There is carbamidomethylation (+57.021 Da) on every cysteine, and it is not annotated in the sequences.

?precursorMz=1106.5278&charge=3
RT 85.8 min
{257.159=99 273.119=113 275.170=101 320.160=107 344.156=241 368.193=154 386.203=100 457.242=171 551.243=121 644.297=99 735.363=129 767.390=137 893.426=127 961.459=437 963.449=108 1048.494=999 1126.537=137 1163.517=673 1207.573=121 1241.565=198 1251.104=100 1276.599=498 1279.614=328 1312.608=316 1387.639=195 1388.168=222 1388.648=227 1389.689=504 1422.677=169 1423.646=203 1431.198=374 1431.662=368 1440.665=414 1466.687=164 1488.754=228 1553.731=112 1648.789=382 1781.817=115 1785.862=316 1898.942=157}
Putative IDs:
1. LGSQASSEGSGMLDVLHCVLIDSPEALNMMR - 99%
Chemical formula: C137H229N39O48S4 | Bonds covered: 16 of 30 | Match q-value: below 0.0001 | From protein: Ryanodine receptor (RyR, Q24498) | Organism: Drosophila melanogaster
Fragment matches: 551.24 y4; 735.36 y6; 961.46 y8; 1048.49 y9; 1163.52 y10; 1276.60 y11; 1389.69 y12; 1488.75 y13; 1648.79 y14; 1785.86 y15; 893.43 y15²⁺; 1898.94 y16; 1251.10 y22²⁺; 1279.61 y23²⁺; 1387.64 y25²⁺; 1466.69 y27²⁺; 386.20 b4; 457.24 b5; 1126.54 b22-H2O²⁺; 273.12 internal-GSQ; 344.16 internal-GSQA

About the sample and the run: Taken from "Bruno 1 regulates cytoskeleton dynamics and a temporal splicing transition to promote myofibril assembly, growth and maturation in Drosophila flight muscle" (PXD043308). Taxonomy: Drosophila melanogaster. Protease for the digest: trypsin. Note that the data were acquired on Q Exactive HF with HCD fragmentation.